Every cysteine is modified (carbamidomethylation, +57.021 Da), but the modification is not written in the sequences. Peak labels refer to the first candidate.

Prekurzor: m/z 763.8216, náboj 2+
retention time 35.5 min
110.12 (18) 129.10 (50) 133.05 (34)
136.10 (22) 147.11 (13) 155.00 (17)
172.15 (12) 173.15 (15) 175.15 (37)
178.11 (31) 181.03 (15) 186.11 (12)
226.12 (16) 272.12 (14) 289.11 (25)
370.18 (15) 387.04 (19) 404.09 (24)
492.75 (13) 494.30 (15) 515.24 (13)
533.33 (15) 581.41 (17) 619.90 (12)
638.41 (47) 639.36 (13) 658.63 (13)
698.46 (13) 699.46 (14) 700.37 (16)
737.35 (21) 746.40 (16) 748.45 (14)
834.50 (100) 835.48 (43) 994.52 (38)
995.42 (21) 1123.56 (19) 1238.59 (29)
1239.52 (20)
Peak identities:
y8 834.50
y6 638.41
y8 isotope 835.48
y9 994.52
y1 175.15
a1 133.05
y11 1238.59
b2 289.11
b3 404.09
Y immonium 136.10
y7 737.35
y9 isotope 995.42
y11 isotope 1239.52
b3-17 387.04
y10 1123.56
y5 581.41
y4 494.30
b4 533.33
b2-17 272.12
b4-18 515.24
y6 isotope 639.36
y11^2+ 619.90
Rank 1: CQDECPVGSYGVR
ID confidence: 0.99
Next best: none
PTMs: only the fixed ones | Chemical formula: C61H95N19O23S2 | Monoisotopic mass: 1525.6290 Da | Mass error: -0.2 ppm | Explained intensity: 66% | Bond coverage: 9 of 12 | From protein: Multiple epidermal growth factor-like domains protein 10 (Megf10, Q6DIB5) | Measured neutral mass: 1525.629 Da | Stretches of unproven order: C1-Q2, Y10-V12

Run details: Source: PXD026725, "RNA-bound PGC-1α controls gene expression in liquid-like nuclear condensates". The sample was obtained from Mus musculus. Proteolysis: trypsin. Fragment m/z values are accurate only to about 0.5.